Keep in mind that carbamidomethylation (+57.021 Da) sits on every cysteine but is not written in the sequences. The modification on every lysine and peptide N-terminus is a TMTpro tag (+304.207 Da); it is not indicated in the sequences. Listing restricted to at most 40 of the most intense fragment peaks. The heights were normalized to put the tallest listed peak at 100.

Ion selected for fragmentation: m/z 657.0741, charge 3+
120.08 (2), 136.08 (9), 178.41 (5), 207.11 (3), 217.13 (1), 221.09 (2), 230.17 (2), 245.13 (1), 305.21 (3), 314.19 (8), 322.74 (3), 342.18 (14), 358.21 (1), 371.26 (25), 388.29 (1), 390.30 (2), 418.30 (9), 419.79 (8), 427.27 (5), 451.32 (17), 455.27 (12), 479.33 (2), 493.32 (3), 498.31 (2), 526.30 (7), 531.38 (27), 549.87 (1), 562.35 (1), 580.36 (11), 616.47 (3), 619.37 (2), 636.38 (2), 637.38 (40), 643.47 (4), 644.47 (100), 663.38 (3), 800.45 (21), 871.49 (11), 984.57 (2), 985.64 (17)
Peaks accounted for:
| m/z | ion |
|---|---|
| 451.32 | y1 |
| 580.36 | y2 |
| 637.38 | y3 |
| 800.45 | y4 |
| 871.49 | y5 |
| 984.57 | y6 |
| 663.38 | y9++ |
| 418.30 | b1 |
| 531.38 | b2 |
| 644.47 | b3 |
| 985.64 | b6 |
| 562.35 | y2-H2O |
| 619.37 | y3-H2O |
| 390.30 | a1 |
| 616.47 | a3 |
| 217.13 | internal PF-CO |
| 221.09 | internal YG |
| 245.13 | internal PF |
| 342.18 | internal PPF |
| 358.21 | internal PFL |
| 455.27 | internal IPPF |
| 526.30 | internal PPFLA |
| 120.08 | F immonium |
| 136.08 | Y immonium |
| 305.21 | whole tag |
Peptide candidates: {"IIIPPFLAYGEK": "secure, 99%"}
Mods: only the fixed ones
Calculated monoisotopic mass: 1968.1945 Da
Precursor mass error: +3.0 ppm
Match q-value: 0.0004
Organism: Homo sapiens
Order not fixed by the main ion series: P4-F6

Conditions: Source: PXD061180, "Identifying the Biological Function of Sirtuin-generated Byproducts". The sample material stems from Homo sapiens. Recorded for this sample: strain: HCT116; material: cell lysate; extract: soluble fraction after 48-58 °C heat gradient; multiplexed treatments: water control, O-acetyl-ADP-ribose, ADP-ribose, nicotinamide, NAD, AMP (1 mM each). Peptides were produced with trypsin as the protease. Mass spectrometer: Orbitrap Fusion Lumos. Fragmentation method: HCD.